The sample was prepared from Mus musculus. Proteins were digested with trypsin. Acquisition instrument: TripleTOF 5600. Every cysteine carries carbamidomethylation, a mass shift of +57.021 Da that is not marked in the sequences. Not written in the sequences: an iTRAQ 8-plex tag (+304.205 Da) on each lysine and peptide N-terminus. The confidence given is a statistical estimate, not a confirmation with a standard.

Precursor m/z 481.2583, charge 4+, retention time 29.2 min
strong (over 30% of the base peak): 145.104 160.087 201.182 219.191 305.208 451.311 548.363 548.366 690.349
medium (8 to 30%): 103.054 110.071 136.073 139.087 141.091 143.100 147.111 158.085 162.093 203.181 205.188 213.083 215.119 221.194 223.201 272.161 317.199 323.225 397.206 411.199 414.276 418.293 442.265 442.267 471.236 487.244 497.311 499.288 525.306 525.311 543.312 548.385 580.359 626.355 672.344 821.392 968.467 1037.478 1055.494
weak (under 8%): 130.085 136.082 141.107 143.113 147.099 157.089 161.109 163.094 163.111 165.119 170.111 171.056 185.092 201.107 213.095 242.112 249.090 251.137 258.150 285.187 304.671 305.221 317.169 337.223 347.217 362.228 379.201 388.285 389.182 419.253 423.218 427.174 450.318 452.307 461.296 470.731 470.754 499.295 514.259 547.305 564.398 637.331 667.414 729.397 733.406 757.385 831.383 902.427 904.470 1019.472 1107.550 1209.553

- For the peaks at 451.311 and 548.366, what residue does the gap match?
  Delta = 97.055; match: proline (P) (residue mass 97.053).

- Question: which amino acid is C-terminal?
  Lysine (K).

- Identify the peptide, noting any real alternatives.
  HTM[Oxidation]MFSATFPK (99%)

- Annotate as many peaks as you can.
  451.311: y1
690.349: b3
548.366: y2
305.208: whole tag
672.344: b3-H2O
1037.478: b6-H2O
110.071: Imm-H
626.355: b3-CH4SO
411.199: b4++
272.161: b2++
1055.494: b6
968.467: b5
414.276: a1
543.312: b2
442.267: b1
525.311: b2-H2O
821.392: b4
1209.553: b8-H2O